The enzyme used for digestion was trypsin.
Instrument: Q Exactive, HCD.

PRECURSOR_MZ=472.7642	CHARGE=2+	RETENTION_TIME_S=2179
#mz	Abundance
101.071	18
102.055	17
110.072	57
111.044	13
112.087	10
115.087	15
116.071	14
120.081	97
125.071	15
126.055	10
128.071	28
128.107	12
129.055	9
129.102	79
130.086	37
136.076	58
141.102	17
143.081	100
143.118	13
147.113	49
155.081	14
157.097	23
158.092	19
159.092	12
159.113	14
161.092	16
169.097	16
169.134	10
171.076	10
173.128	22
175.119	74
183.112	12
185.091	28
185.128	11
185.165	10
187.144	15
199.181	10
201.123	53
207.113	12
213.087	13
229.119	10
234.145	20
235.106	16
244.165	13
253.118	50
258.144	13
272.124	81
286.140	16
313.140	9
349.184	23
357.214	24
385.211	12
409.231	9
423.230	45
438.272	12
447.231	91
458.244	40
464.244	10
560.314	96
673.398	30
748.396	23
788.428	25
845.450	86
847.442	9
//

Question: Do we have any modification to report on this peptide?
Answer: Negative.

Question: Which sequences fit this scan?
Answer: {"VGDILGSQR": 0.99}

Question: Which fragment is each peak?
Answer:
m/z 101.071: Imm-Q
m/z 112.087: Imm-R-NH3
m/z 129.102: a2
m/z 157.097: b2
m/z 158.092: y1-NH3
m/z 175.119: y1
m/z 258.144: int. LGS
m/z 272.124: b3
m/z 286.140: int. GDI
m/z 357.214: a4
m/z 385.211: b4
m/z 423.230: y8++
m/z 447.231: y4
m/z 464.244: precursor-NH3++
m/z 560.314: y5
m/z 673.398: y6
m/z 788.428: y7
m/z 845.450: y8

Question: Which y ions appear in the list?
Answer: y1, y4, y5, y6, y7 and y8.